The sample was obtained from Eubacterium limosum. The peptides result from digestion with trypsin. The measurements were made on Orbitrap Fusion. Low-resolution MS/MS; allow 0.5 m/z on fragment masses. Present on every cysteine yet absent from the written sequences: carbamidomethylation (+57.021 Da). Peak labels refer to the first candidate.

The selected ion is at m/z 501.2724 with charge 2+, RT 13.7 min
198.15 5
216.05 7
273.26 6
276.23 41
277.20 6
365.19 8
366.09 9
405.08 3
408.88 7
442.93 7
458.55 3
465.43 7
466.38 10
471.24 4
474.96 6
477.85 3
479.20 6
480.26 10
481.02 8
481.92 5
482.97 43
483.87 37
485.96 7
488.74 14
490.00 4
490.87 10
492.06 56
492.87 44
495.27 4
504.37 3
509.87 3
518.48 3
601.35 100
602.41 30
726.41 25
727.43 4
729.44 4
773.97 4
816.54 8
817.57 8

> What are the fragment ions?
b3 (273.26); y2 (276.23); y7(2+) (408.88); b5-H2O (480.26); p-H2O(2+) (492.06); y4 (504.37); y5 (601.35); y5+i (602.41); b7 (726.41); b7+i (727.43); y6 (729.44); y7 (816.54)

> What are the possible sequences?
ANSKPVETR
Est. probability: 99%

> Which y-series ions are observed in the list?
y2, y4, y5, y6 and y7.

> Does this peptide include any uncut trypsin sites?
Missed sites: 0.